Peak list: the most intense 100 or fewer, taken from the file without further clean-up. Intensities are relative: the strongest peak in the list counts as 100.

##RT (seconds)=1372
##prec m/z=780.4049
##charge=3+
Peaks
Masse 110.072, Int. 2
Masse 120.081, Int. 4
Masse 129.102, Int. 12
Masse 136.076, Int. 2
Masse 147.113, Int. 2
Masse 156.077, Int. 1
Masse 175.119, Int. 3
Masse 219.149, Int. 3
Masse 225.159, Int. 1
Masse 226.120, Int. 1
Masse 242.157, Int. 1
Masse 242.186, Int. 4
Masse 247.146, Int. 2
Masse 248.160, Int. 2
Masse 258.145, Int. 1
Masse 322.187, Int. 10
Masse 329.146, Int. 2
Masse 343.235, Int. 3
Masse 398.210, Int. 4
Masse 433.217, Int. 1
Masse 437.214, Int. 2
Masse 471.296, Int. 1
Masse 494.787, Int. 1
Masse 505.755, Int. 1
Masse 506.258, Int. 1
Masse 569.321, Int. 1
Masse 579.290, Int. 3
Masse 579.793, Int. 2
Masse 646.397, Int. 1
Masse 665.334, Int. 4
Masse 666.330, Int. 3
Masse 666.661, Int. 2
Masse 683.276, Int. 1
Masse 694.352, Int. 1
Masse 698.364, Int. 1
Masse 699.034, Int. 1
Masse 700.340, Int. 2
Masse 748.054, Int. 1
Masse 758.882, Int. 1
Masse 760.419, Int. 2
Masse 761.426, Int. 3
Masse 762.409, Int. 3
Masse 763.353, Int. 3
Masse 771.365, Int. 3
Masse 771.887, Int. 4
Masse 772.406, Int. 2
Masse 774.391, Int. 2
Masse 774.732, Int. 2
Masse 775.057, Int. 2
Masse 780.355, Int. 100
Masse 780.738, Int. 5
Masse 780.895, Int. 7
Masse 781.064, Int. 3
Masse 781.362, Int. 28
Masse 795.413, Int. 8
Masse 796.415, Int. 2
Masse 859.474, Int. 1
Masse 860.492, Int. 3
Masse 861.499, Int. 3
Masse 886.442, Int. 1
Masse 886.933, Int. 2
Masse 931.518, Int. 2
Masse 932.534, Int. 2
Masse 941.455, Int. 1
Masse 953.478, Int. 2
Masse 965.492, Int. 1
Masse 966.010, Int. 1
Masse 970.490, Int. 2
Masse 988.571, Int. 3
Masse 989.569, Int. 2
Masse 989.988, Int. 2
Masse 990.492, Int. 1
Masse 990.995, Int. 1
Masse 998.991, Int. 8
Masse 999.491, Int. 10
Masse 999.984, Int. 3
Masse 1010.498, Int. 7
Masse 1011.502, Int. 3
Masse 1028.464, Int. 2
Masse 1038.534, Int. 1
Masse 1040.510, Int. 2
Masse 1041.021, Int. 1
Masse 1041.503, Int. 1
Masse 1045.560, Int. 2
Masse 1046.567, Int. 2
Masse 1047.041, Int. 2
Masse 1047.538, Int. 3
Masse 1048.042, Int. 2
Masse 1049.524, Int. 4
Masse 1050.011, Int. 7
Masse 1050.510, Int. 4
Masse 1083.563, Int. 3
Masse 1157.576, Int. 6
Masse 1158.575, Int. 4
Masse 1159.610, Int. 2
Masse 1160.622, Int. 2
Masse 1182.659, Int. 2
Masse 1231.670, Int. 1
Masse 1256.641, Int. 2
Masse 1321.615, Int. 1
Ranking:
1) LKTPQSADELVFGGTPEEKHR (99%)
PTMs: none | Formula: C102H163N29O34 | Calculated mass: 2338.1917 Da | Share of listed intensity explained: 29% | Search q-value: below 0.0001 | Source protein: prolyl oligopeptidase (Celly_1179, F0RG41) | Location: 232-252 | Organism: Cellulophaga lytica | Measured neutral mass: 2338.193 Da | Order not shown by the fragments: L1-K2, P4-Q5, S6-E9, G14-T15, E18-H20
Peak labels:
110.072: imm H
120.081: imm F
175.119: y1+
225.159: b2-NH3+
242.186: b2+
343.235: b3+
398.210: y6++
505.755: y9++
506.258: y9++ isotope
569.321: y4+
579.290: y10++
579.793: y10++ isotope
666.330: y18+++
666.661: y18+++ isotope
698.364: y5+
774.391: p-H2O+++
774.732: p-H2O+++ isotope
795.413: y6+
796.415: y6+ isotope
886.442: y16++
941.455: b18-H2O++
953.478: y8+
970.490: b9+
989.988: y18-H2O++
990.492: y18-H2O++ isotope
990.995: y18-H2O++ 2nd isotope
998.991: y18++
999.491: y18++ isotope
999.984: y18++ 2nd isotope
1010.498: y9+
1011.502: y9+ isotope
1040.510: y19-H2O++
1041.021: y19-H2O++ isotope
1049.524: y19++
1083.563: b10+
1157.576: y10+
1158.575: y10+ isotope
1182.659: b11+
1256.641: y11+

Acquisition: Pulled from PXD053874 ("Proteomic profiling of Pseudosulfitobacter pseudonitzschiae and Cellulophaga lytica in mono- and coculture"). The study's record names Cellulophaga lytica and Pseudosulfitobacter pseudonitzschiae. enzyme=trypsin. Instrument: Orbitrap Exploris 480; fragmentation: HCD.